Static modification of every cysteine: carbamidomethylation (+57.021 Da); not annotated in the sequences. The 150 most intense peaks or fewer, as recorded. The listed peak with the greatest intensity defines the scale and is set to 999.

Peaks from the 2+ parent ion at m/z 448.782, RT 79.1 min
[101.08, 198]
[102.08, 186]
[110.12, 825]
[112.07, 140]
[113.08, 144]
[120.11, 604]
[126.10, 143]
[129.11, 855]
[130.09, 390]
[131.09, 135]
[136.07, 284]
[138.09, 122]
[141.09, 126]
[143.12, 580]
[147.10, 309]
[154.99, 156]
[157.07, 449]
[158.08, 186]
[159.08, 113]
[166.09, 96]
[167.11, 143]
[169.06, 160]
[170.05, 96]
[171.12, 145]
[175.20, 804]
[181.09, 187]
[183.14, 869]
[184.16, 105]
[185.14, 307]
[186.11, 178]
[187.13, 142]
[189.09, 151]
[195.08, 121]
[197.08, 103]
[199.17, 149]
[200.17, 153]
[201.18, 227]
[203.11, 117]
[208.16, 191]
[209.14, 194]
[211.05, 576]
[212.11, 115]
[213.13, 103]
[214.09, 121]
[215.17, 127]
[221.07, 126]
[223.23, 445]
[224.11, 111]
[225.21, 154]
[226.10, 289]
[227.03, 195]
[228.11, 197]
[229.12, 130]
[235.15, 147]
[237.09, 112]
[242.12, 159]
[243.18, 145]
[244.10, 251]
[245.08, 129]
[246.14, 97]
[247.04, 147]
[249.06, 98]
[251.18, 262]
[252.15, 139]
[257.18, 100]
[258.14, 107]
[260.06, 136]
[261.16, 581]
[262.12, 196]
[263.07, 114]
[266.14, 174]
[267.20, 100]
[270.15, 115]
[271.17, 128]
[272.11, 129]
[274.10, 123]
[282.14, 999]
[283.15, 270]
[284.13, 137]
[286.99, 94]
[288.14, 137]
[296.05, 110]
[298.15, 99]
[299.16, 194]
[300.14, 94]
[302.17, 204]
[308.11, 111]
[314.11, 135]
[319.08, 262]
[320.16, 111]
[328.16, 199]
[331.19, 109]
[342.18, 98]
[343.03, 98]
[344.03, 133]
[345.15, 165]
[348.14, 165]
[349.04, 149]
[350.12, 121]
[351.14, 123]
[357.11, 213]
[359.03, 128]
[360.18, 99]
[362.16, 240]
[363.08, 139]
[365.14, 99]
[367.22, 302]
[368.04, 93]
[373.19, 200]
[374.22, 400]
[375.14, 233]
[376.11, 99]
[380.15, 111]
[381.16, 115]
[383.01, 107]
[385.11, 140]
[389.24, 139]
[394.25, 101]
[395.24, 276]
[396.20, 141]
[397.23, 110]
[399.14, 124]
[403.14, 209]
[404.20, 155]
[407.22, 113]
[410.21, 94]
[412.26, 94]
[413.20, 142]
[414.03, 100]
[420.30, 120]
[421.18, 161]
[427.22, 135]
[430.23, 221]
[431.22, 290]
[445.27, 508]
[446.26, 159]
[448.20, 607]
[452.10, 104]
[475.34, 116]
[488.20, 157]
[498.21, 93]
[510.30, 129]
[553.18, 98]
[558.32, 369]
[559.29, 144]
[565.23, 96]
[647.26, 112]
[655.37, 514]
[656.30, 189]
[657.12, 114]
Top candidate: AGIPLALNK (confidence 99%)
Modifications: none
Chemical formula: C41H73N11O11
Theoretical neutral mass: 895.5491 Da
Matched intensity: 16%
Cleavages seen: 6 of 8
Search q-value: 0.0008
Protein: dTDP-4-dehydrorhamnose reductase (rfbD, P37760)
Species: Escherichia coli
Interpreted peaks:
* 147.10 = y1
* 261.16 = y2
* 374.22 = y3
* 445.27 = y4
* 223.23 = y4(2+)
* 558.32 = y5
* 655.37 = y6
* 242.12 = b3
* 101.08 = a2
* 129.11 = b2 or y1-H2O
* 446.26 = y4 iso1
* 559.29 = y5 iso1
* 656.30 = y6 iso1

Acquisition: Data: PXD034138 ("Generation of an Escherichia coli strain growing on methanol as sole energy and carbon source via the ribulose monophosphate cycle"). The sample comes from Escherichia coli. Recorded for this sample: material: cells. The peptides come from proteins digested with trypsin. The mass spectrometer used for acquisition was Orbitrap Fusion Lumos. Low-resolution MS/MS; allow 0.5 m/z on fragment masses.